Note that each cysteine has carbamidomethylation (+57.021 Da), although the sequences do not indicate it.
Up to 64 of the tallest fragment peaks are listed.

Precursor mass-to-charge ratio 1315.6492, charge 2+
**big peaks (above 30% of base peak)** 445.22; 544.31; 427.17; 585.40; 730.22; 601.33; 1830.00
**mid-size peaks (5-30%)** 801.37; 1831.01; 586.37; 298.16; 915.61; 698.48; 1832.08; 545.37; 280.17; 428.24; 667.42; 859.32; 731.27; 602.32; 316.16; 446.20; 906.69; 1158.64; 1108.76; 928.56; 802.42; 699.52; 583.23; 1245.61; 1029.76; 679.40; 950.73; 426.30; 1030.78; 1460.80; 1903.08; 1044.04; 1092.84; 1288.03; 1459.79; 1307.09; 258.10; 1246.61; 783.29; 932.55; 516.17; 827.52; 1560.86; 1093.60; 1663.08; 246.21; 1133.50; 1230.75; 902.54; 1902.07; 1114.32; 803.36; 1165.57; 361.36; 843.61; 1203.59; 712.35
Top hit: (+42.01)-ATTEVGEAPATTTEAETTELPEIVK
Probability: 0.90
PTMs: acetylation on the N-terminus | Molecular formula: C112H184N26O46 | Calculated mass: 2629.2858 Da | Share of listed intensity explained: 76% | Backbone bonds with an ion: 14 of 24 | Precursor neutral mass: 2629.284 Da | Order taken from the database: A1-T3, E7-A8, P9-T11, T13-A15, P21-I23, V24-K25
Fragment assignments: y2 (246.21), b3-H2O (298.16), b3 (316.16), b4-H2O (427.17), b4-H2O M+1 (428.24), b4 (445.22), b4 M+1 (446.20), a5 (516.17), b5 (544.31), b5 M+1 (545.37), b6-H2O (583.23), y5 (585.40), y5 M+1 (586.37), b6 (601.33), b6 M+1 (602.32), y6 (698.48), y6 M+1 (699.52), b7-H2O (712.35), b7 or y13^2+ (730.22), b8-H2O (783.29), b8 (801.37), b8 M+1 (802.42), y7 (827.52), y17-H2O^2+ (906.69), y17^2+ (915.61), y8 (928.56), y9 (1029.76), y20^2+ (1044.04), y10 (1158.64), y13 (1459.79), y13 M+1 (1460.80), y14 (1560.86), y17 (1830.00), y17 M+1 (1831.01)

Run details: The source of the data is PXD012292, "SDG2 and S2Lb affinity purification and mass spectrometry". The sample under study is from Arabidopsis thaliana. Recorded for this sample: material: seedlings; time: 10 days old. Protease for the digest: trypsin. The instrument in this experiment was Orbitrap Fusion. Expect fragment mass errors of up to 0.5 m/z.